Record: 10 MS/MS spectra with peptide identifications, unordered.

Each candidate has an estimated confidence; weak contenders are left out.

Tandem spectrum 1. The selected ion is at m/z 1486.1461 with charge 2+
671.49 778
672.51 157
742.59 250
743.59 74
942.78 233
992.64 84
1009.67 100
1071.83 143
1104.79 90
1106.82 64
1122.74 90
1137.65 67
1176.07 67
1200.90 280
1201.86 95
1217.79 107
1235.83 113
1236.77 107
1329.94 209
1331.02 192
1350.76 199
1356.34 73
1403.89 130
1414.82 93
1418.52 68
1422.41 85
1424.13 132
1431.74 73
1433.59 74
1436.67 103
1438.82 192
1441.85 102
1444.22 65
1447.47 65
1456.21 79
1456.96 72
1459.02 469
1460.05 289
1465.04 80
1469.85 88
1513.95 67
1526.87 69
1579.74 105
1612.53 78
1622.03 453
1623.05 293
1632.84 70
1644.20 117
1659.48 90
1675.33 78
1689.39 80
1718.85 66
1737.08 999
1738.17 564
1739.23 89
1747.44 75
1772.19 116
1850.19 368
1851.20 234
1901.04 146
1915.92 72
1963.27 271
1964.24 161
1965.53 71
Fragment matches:
671.49: y(7)
672.51: y(7)+i
742.59: y(8)
743.59: y(8)+i
942.78: y(10)
992.64: b(8)-NH3
1009.67: b(8)
1071.83: y(11)
1104.79: b(9)-H2O
1122.74: b(9)
1200.90: y(12)
1201.86: y(12)+i
1217.79: b(10)-H2O
1235.83: b(10)
1236.77: b(10)+i
1329.94: y(13)
1331.02: y(13)+i
1350.76: b(11)
1441.85: y(14)-NH3
1459.02: y(14)
1460.05: y(14)+i
1513.95: b(12)
1622.03: y(15)
1623.05: y(15)+i
1737.08: y(16)
1738.17: y(16)+i
1850.19: y(17)
1851.20: y(17)+i
1901.04: b(15)
1963.27: y(18)
1964.24: y(18)+i
Assignment: ENDTYQEELLDYEEEEEAAPDAVAAK
Estimated probability: 0.90
Cleavages seen: 11 of 25

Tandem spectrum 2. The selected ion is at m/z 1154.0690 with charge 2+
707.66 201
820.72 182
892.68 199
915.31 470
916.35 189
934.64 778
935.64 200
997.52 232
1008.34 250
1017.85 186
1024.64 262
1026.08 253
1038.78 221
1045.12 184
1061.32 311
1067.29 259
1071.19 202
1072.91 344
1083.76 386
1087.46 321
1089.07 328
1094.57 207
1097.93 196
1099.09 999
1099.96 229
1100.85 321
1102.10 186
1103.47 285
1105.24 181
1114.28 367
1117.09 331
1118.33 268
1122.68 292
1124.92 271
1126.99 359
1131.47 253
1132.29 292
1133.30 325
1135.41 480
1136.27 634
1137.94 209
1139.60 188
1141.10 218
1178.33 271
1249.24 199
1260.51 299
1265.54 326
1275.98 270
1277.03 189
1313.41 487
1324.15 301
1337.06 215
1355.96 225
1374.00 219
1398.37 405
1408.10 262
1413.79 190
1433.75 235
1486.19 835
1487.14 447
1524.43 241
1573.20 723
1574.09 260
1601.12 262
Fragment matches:
707.66: y(6)
820.72: y(7)
934.64: y(8)
935.64: y(8)+i
1067.29: y(19)^2
1275.98: y(11)
1277.03: y(11)+i
1355.96: b(13)-H2O
1374.00: b(13)
1486.19: y(13)
1487.14: y(13)+i
1573.20: y(14)
1574.09: y(14)+i
1601.12: b(15)
Assignment: SSM(ox)GQDISPIDLINIQAFGER
Estimated probability: 0.90
Cleavages seen: 7 of 20

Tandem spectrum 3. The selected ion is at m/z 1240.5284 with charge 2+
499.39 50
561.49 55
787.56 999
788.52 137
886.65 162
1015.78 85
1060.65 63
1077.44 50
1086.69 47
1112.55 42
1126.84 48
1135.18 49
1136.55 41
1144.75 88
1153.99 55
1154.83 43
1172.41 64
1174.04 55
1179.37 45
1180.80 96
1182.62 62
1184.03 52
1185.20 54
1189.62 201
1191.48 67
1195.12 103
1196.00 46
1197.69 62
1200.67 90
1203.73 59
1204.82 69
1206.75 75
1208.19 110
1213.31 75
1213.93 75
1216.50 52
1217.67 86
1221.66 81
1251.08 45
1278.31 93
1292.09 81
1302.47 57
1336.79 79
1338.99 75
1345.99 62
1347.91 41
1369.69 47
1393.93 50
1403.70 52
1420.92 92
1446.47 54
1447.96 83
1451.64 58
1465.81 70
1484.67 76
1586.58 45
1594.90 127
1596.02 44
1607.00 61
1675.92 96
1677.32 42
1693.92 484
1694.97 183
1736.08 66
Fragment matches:
561.49: y(5)
787.56: y(7)
788.52: y(7)+i
886.65: y(8)
1015.78: y(9)
1060.65: b(9)
1126.84: y(10)-H2O
1144.75: y(10)
1189.62: b(10)
1336.79: b(11)
1420.92: y(12)
1465.81: b(12)
1594.90: b(13)
1596.02: b(13)+i
1607.00: y(14)
1675.92: b(14)-H2O
1693.92: b(14)
1694.97: b(14)+i
1736.08: y(15)
Assignment: ELDEEEEGEEFEEVPEGDITR
Estimated probability: 0.90
Cleavages seen: 9 of 20

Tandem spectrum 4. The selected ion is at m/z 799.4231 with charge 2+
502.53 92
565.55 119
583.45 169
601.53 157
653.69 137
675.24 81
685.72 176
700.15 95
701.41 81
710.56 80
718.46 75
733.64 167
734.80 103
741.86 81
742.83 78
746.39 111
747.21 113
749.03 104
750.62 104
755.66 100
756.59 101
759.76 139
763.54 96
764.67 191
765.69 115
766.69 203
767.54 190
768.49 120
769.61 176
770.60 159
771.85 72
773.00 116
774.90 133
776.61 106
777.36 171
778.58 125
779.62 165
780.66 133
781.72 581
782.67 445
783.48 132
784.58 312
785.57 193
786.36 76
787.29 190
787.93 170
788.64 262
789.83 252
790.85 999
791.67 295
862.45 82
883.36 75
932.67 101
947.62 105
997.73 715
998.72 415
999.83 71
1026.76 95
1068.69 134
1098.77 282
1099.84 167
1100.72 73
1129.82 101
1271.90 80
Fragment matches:
583.45: b(6)-H2O or y(5)
601.53: b(6)
685.72: y(13)^2
790.85: precursor-H2O^2
997.73: y(9)
998.72: y(9)+i
1098.77: y(10)
1099.84: y(10)+i
Assignment: VEVTATPSTEEPLPK
Estimated probability: 0.90
Cleavages seen: 3 of 14

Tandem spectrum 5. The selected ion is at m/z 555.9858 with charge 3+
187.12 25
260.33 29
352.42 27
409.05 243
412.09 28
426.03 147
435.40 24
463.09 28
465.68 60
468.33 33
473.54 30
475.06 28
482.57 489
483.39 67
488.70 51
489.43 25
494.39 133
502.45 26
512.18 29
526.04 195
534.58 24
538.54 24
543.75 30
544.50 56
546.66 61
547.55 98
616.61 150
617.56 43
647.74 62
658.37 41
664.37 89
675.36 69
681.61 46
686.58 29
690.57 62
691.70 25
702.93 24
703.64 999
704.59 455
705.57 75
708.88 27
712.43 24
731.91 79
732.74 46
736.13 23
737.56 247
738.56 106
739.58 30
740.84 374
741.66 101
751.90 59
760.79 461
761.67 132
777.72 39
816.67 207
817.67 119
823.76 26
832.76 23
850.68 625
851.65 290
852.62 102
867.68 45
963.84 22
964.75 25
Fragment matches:
260.33: y(2)
352.42: y(6)^2
409.05: y(7)^2
426.03: b(8)^2
482.57: b(9)^2
494.39: y(13)^3
502.45: y(4)
526.04: b(10)^2
616.61: y(5)
617.56: y(5)+i
686.58: y(6)-NH3
703.64: y(6)
704.59: y(6)+i
737.56: b(7)
738.56: b(7)+i
740.84: y(13)^2
760.79: b(14)^2
816.67: y(7)
817.67: y(7)+i
850.68: b(8)
851.65: b(8)+i
963.84: b(9)
Assignment: DAPKPLDIISNELLK
Estimated probability: 0.99
Cleavages seen: 8 of 14

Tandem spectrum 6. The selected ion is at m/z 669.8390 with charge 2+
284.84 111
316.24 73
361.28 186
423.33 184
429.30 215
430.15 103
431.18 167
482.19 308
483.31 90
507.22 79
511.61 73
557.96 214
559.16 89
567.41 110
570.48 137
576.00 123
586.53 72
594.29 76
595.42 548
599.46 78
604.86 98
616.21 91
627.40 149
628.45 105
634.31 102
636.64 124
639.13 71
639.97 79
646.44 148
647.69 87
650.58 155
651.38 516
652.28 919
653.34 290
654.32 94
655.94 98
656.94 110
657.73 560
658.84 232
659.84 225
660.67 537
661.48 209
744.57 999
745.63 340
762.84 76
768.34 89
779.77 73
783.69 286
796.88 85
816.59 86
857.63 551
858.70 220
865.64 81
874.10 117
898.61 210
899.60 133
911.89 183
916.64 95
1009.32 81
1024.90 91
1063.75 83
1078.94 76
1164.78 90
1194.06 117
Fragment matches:
423.33: y(3)
429.30: y(7)^2
482.19: b(5)
483.31: b(5)+i
557.96: y(10)^2
570.48: y(4)
595.42: b(6)
657.73: y(5)
658.84: y(5)+i
660.67: precursor-H2O^2
744.57: y(6)
745.63: y(6)+i
857.63: y(7)
858.70: y(7)+i
898.61: b(9)-H2O
899.60: b(9)-H2O+i
916.64: b(9)
1063.75: b(10)
1164.78: b(11)
Assignment: (pyro)-QIAGEISSFFTR
Estimated probability: 0.99
Cleavages seen: 8 of 11

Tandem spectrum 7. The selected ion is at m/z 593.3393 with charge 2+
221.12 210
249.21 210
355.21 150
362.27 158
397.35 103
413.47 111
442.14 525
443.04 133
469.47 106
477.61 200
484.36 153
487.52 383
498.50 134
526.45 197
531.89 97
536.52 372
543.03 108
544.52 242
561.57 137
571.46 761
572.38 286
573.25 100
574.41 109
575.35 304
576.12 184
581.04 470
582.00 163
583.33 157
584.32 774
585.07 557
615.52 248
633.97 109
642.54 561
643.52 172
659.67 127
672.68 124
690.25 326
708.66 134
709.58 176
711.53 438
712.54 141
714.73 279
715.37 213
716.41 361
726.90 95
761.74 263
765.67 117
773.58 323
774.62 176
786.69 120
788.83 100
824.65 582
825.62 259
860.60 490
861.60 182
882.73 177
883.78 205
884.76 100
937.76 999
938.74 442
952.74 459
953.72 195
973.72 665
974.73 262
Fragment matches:
413.47: b(4)
487.52: y(9)^2
526.45: b(5)-H2O
544.52: b(5)
571.46: y(5)
572.38: y(5)+i
584.32: precursor-H2O^2
615.52: b(6)
642.54: y(6)
643.52: y(6)+i
773.58: y(7)
774.62: y(7)+i
860.60: y(8)
861.60: y(8)+i
882.73: b(9)
973.72: y(9)
974.73: y(9)+i
Assignment: LVLSMAPGLER
Estimated probability: 0.99
Cleavages seen: 6 of 10

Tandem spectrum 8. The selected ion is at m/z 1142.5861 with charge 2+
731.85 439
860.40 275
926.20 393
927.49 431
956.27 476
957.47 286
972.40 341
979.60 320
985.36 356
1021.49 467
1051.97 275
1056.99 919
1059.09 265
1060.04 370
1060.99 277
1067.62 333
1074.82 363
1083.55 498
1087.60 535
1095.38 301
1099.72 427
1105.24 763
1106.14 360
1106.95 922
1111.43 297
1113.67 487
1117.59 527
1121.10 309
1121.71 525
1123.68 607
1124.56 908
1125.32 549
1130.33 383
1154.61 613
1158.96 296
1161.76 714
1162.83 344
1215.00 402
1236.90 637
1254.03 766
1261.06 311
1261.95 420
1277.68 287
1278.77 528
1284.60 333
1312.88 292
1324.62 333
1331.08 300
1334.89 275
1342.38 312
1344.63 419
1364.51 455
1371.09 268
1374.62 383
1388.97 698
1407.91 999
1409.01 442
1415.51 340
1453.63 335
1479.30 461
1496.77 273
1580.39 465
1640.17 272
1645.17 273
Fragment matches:
1074.82: y(9)
1123.68: b(10)
1161.76: y(10)
1162.83: y(10)+i
1324.62: b(12)
1407.91: y(12)
1409.01: y(12)+i
Assignment: VFTDELTAFVSNIDLELTEK
Estimated probability: 0.90
Cleavages seen: 4 of 19

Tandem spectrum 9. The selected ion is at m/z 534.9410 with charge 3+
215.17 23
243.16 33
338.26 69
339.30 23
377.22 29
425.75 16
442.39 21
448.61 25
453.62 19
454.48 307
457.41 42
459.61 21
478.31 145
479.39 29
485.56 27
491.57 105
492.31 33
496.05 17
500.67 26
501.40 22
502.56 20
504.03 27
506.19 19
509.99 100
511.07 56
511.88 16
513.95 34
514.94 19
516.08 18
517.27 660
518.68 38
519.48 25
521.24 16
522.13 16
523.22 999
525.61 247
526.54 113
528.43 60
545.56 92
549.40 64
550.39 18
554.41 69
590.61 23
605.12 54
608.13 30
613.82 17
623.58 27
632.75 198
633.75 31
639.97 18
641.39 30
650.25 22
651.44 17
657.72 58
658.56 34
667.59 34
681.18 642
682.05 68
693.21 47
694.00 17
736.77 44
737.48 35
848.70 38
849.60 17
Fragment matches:
215.17: a(2)
243.16: b(2)
377.22: y(3)
454.48: y(13)^3
478.31: y(4)
479.39: y(4)+i
504.03: y(10)^2
549.40: y(5)
550.39: y(5)+i
632.75: y(12)^2
681.18: y(13)^2
Assignment: ELPTRPTASTATSDR
Estimated probability: 0.99
Cleavages seen: 6 of 14

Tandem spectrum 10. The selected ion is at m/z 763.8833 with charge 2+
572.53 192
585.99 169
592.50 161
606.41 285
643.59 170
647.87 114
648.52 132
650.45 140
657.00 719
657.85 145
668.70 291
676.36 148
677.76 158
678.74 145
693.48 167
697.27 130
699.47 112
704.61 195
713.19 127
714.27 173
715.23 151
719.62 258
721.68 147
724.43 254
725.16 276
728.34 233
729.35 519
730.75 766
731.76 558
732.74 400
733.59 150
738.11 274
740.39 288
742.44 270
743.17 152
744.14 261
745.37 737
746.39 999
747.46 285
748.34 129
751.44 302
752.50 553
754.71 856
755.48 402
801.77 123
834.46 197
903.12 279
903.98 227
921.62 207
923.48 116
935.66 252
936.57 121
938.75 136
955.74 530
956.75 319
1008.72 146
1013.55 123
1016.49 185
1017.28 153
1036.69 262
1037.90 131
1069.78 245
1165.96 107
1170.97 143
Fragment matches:
585.99: y(10)^2
729.35: y(6)
754.71: precursor-H2O^2
955.74: y(8)
956.75: y(8)+i
Assignment: AAVDTNPEFQGHIK
Estimated probability: 0.90
Cleavages seen: 3 of 13

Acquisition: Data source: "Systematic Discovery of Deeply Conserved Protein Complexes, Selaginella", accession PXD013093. The sample was sourced from Selaginella moellendorffii. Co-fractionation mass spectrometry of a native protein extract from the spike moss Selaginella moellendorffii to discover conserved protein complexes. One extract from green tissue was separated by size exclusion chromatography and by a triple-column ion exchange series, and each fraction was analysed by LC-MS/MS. Digestion: trypsin. Measurements were performed with Orbitrap Fusion Lumos as the instrument. Fragment m/z values are accurate only to about 0.5.